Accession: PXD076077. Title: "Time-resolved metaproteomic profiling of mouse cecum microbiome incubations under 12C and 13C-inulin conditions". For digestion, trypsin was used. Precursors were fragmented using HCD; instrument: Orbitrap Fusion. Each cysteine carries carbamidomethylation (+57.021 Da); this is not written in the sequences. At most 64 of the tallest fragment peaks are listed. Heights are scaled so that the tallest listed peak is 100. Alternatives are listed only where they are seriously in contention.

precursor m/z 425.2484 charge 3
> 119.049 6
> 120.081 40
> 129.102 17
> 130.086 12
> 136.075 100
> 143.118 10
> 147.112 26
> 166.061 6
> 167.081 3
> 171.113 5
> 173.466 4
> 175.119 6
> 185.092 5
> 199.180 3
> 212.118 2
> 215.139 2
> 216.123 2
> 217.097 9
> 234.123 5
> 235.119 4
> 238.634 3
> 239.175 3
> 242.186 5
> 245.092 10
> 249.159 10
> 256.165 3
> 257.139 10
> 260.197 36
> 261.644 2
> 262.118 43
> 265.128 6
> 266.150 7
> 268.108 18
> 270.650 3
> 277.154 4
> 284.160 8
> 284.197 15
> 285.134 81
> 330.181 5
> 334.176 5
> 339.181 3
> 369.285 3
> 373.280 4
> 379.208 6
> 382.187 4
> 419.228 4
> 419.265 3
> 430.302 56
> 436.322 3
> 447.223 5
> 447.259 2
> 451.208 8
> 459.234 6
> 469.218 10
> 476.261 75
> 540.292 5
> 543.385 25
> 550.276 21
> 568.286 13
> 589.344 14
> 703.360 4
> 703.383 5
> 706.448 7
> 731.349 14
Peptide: FHPSVYLGIIK
Reliability: secure
PTMs: none; Explained intensity: 69%; Backbone bonds with an ion: 9 of 10; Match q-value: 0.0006; Order not fixed by the main ion series: F1-H2
Ions assigned: y1 = 147.112 | y2 = 260.197 | y3 = 373.280 | y4 = 430.302 | y5 = 543.385 | y6 = 706.448 | b2 = 285.134 | b3 = 382.187 | b4 = 469.218 | b5 = 568.286 | b6 = 731.349 | y1-H2O = 129.102 | y1-NH3 = 130.086 | y2-H2O = 242.186 | b4-H2O = 451.208 | b5-H2O = 550.276 | a2 = 257.139 | a5 = 540.292 | a6 = 703.360 | int LG-CO = 143.118 | int PS-H2O = 167.081 | int LG = 171.113 | int PS = 185.092 | int HP = 235.119 | int YL-CO = 249.159 | int PSV-H2O = 266.150 | int YL = 277.154 | int PSV = 284.160 | int LGI = 284.197 | int YLG = 334.176 | int PSVY = 447.223 | int YLGI = 447.259 | immonium F = 120.081 | immonium Y = 136.075